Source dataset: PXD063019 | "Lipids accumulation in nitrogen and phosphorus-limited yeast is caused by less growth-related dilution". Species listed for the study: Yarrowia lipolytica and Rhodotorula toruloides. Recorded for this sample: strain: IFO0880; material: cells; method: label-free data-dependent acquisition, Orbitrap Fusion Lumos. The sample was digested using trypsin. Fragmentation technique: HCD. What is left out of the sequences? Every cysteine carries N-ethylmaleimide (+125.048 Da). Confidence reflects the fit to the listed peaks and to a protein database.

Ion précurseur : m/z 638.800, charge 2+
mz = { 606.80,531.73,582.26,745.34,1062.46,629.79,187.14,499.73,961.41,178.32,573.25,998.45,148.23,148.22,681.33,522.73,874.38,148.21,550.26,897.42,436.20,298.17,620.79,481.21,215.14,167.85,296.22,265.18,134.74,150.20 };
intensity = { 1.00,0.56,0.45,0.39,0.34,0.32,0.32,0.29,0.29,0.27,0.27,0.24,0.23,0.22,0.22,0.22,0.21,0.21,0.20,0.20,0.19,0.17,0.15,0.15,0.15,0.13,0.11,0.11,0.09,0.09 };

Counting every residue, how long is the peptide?
The peptide is 11 residues long.

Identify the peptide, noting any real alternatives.
LTTSETAHNM[Oxidation]R, fairly confident, 95%

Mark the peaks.
187.14 -> a_2 | 215.14 -> b_2 | 298.17 -> b_3-18 | 436.20 -> y_3 | 481.21 -> y_8^2 | 499.73 -> y_9-64^2 | 522.73 -> y_9-18^2 | 531.73 -> y_9^2 | 550.26 -> y_10-64^2 | 573.25 -> y_4 | 582.26 -> y_10^2 | 606.80 -> precursor-64^2 | 629.79 -> precursor-18^2 | 745.34 -> y_6 | 874.38 -> y_7 | 897.42 -> y_8-64 | 961.41 -> y_8 | 998.45 -> y_9-64 | 1062.46 -> y_9

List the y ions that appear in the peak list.
y3, y4, y6, y7, y8, y9 and y10.

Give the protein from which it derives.
Elongation factor 2 (AAT19DRAFT_14093, A0A2T0AAN7, Rhodotorula toruloides), residues 513 to 523; the same sequence is also encoded elsewhere (other genes: 2).

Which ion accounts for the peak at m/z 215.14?
Ion b_2 is the peak at m/z 215.14: the first 2 residues (LT), charge 1+.

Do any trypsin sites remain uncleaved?
None.